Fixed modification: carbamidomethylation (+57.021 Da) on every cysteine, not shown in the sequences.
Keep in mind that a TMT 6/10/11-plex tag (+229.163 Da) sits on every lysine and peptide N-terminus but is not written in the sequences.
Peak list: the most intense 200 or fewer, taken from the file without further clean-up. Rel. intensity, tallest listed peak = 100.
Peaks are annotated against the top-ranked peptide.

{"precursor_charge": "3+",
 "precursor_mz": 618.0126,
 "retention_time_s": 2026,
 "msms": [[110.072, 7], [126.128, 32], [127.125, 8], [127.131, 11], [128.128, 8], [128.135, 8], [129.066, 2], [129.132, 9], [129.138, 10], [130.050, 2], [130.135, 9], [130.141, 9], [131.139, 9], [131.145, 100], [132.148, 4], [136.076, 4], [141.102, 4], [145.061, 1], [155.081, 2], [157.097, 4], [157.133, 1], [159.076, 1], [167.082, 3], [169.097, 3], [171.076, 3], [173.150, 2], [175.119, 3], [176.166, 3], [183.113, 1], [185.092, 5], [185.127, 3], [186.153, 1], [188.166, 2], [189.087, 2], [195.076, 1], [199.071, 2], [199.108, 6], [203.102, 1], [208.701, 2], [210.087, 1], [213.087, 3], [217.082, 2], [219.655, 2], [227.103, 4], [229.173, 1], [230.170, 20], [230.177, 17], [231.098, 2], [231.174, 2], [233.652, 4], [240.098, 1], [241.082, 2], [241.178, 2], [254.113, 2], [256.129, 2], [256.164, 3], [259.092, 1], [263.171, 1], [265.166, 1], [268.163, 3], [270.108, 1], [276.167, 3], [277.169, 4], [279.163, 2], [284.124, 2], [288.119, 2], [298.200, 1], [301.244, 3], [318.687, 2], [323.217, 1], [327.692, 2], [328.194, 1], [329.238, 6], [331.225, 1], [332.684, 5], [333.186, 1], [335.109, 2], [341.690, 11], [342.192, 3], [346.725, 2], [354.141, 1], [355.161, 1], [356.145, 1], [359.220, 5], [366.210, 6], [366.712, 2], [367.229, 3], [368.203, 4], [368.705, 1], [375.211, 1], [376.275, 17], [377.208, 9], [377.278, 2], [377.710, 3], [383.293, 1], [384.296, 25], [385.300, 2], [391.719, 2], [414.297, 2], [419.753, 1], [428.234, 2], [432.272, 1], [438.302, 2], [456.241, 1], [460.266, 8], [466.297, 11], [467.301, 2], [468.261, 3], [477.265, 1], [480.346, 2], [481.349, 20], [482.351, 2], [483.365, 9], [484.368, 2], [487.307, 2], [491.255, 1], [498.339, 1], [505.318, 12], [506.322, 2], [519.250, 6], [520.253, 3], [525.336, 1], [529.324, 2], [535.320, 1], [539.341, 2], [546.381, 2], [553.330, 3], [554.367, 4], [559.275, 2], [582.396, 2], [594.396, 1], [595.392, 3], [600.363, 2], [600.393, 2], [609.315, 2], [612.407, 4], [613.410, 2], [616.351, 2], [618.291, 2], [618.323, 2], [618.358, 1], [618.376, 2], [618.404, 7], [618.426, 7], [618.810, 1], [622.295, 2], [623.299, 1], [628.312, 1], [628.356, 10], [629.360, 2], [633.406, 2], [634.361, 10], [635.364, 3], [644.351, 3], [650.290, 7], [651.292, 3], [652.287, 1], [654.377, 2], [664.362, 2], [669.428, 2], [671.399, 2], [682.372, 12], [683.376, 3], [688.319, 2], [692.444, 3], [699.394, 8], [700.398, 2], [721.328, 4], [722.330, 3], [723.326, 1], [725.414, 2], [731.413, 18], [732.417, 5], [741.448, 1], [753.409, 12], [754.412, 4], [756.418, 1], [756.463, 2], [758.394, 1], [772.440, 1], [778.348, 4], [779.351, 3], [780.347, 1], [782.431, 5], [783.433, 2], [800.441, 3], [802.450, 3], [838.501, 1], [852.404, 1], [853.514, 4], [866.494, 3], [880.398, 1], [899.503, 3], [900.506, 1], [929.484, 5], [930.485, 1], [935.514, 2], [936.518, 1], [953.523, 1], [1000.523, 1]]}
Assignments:
ion	m/z
y1	376.275
y2	505.318
y3	634.361
y4	731.413
y4^2+	366.210
y5	802.450
y6	899.503
b1	329.238
b2	466.297
b2^2+	233.652
b3	553.330
b3^2+	277.169
b4	682.372
b4^2+	341.690
b5	753.409
b5^2+	377.208
b6	866.494
b7	953.523
b7^2+	477.265
y2-H2O	487.307
y3-H2O	616.351
b3-H2O	535.320
b3-H2O^2+	268.163
b4-H2O	664.362
b4-H2O^2+	332.684
b5-H2O^2+	368.203
b7-H2O	935.514
b7-H2O^2+	468.261
a1	301.244
a2	438.302
a3	525.336
a4	654.377
a5	725.414
a6	838.501
int SPA	256.129
int SEA-H2O	270.108
int SEA	288.119
int HSE	354.141
int PEE	356.145
imm H	110.072
cleaved tag	230.170
reporter ion	126.128
reporter ion	127.125
reporter ion	127.131
reporter ion	128.128
reporter ion	128.135
reporter ion	129.132
reporter ion	129.138
reporter ion	130.135
reporter ion	130.141
reporter ion	131.139
reporter ion	131.145
reporter ion 13C	132.148
cleaved tag 13C	231.174
b4-H2O^2+ 13C	333.186
b4^2+ 13C	342.192
y4^2+ 13C	366.712
b5-H2O^2+ 13C	368.705
y1 13C	377.278
b5^2+ 13C	377.710
b2 13C	467.301
y2 13C	506.322
y3 13C	635.364
b4 13C	683.376
y4 13C	732.417
b5 13C	754.412
y6 13C	900.506
b7-H2O 13C	936.518
Match: VHSEAISPAPEEK (confidence 0.99)
Elemental formula: C76[13C]8H136N18[15N]2O26
Calculated monoisotopic mass: 1851.0144 Da
Matched intensity: 56%
Bonds covered: 12 of 12
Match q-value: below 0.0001
From protein: Uncharacterized protein KIAA1671 (KIAA1671, Q9BY89)
Species: Homo sapiens

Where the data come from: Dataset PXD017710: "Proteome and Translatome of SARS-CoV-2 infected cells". organism=Homo sapiens. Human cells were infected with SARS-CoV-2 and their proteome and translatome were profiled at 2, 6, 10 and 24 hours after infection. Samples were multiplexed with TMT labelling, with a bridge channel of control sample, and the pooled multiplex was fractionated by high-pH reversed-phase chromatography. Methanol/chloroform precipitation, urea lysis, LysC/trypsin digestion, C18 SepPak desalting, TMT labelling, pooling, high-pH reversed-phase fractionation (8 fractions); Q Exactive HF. Sample details: run type: fraction series; material: cells; fraction: 2. Digestion protease: trypsin. Fragment spectra were generated by HCD and measured on Q Exactive HF.